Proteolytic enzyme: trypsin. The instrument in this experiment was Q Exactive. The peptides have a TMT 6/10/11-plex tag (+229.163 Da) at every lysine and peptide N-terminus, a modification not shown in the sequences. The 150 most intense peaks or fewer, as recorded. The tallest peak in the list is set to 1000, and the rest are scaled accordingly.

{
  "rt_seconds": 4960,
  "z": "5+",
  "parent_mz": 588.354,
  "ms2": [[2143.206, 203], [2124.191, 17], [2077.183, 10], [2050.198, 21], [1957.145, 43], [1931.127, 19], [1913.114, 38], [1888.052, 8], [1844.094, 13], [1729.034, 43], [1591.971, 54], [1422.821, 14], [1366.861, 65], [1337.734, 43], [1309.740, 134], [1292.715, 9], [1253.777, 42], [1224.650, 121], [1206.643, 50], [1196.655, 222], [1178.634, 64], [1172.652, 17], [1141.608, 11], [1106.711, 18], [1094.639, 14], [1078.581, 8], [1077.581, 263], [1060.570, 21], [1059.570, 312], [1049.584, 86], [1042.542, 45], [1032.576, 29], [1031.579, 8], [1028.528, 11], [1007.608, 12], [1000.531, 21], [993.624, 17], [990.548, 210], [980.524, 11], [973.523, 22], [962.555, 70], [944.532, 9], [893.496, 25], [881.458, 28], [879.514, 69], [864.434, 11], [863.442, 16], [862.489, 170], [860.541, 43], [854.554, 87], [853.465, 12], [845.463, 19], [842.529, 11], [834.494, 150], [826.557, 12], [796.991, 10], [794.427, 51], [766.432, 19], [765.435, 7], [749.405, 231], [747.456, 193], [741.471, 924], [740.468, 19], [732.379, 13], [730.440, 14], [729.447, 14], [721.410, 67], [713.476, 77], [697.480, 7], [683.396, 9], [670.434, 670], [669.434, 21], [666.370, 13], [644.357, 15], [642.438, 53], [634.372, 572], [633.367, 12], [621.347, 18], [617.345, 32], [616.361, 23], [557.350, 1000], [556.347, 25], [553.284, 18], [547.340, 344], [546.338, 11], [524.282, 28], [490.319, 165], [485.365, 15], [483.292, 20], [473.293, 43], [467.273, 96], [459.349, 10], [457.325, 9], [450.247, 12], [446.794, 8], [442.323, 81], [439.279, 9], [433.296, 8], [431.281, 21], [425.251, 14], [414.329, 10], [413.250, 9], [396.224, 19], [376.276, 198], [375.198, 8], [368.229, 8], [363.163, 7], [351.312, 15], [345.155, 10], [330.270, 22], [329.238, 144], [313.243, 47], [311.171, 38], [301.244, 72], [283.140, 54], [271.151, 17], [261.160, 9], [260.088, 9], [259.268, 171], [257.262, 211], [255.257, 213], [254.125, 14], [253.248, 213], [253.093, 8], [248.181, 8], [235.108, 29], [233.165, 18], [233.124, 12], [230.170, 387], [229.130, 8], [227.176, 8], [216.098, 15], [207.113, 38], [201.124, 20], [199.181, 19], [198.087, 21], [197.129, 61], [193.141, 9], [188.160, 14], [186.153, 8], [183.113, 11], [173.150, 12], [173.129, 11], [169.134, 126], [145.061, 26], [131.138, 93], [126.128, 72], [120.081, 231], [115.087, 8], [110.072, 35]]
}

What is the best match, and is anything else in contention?
VLDLAIPVNRPGQLQSFLLSGNK [almost certain, 99%]

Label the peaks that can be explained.
mz,ion
120.08,imm(F)
126.13,tag reporter
131.14,tag reporter
145.06,SG internal
169.13,PV-CO internal
173.13,LS-CO internal
183.11,LS-H2O internal
197.13,PV internal
198.09,QS-H2O internal
199.18,LL-CO internal
201.12,LS internal
207.11,SF-CO internal
216.10,QS internal
227.18,LL internal
230.17,cleaved tag
233.17,FL-CO internal
235.11,SF internal
261.16,FL internal
271.15,NR internal
283.14,PGQ internal
301.24,a1
311.17,PVN internal
329.24,b1
345.16,QSF-H2O internal
363.16,QSF internal
376.28,y1
396.22,PGQL internal
414.33,a2
442.32,b2
467.27,PVNR internal
473.29,y2-NH3
490.32,y2
524.28,PGQLQ internal
547.34,y3
557.35,b3
616.36,y4-H2O
617.35,y4-NH3
621.35,PVNRPG internal
634.37,y4
642.44,a4
670.43,b4
713.48,a5
729.45,y5-H2O
741.47,b5
747.46,y5
826.56,a6
842.53,y6-H2O
854.55,b6
860.54,y6
944.53,y15²⁺
1007.61,y7
1094.64,y8
1844.09,b15
1888.05,y15
1913.11,b16-H2O
1931.13,b16

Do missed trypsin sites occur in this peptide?
The peptide contains none.

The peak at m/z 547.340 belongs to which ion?
Ion: y3. m/z: 547.340. Corresponds to the last 3 residues (GNK), charge 1+.

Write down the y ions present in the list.
y1, y2, y3, y4, y5, y6, y7, y8 and y15.